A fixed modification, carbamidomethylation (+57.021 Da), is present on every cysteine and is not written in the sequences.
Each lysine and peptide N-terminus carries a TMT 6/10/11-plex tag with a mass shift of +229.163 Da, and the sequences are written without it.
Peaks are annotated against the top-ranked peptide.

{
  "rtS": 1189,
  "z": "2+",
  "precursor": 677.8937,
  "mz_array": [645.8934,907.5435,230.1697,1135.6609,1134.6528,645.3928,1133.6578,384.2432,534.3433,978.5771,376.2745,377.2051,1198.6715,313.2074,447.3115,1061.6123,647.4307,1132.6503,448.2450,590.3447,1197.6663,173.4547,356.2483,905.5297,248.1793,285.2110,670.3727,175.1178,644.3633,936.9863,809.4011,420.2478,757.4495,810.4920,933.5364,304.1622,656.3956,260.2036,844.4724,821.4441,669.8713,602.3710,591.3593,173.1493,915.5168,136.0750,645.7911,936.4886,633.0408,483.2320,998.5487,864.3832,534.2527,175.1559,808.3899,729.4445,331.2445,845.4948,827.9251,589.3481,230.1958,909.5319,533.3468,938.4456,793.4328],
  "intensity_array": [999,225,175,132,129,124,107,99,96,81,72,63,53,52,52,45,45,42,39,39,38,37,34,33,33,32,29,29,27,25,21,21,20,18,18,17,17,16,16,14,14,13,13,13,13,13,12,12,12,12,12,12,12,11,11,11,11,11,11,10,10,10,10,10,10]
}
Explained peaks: 376.27 -> y1 +K | 447.31 -> y2 +A | 534.34 -> y3 +S | 647.43 -> y4 +I | 810.49 -> y5 +Y | 907.54 -> y6 +P | 978.58 -> y7 +A | 377.21 -> b1 +M[Oxidation] | 448.25 -> b2 +A | 821.44 -> b5 +PYI | 384.24 -> b2-CH4SO | 644.36 -> b4-CH4SO | 844.47 -> b6-CH4SO | 915.52 -> b7-CH4SO | 420.25 -> a2 | 645.89 -> p-CH4SO²⁺ | 136.08 -> immonium Y | 230.17 -> whole tag
Top hit: M[Oxidation]APYISAK 99%
Elemental formula: C56[13C]8H105N11[15N]2O16S
Error: -0.3 ppm
Source protein: Small ribosomal subunit protein uS2c (rps2, P56797)
Taxon: Arabidopsis thaliana
Observed mass: 1353.773 Da
Residues whose order the peaks leave open: none

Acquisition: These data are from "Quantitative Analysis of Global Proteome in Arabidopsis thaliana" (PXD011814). In terms of species, the sample is from Arabidopsis thaliana. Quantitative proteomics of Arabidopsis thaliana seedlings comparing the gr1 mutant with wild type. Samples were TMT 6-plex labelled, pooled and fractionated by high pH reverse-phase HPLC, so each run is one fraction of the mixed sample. Conditions of this sample: material: seedling. The proteins had been digested by trypsin. Instrument used: Q Exactive. Fragmentation used: HCD.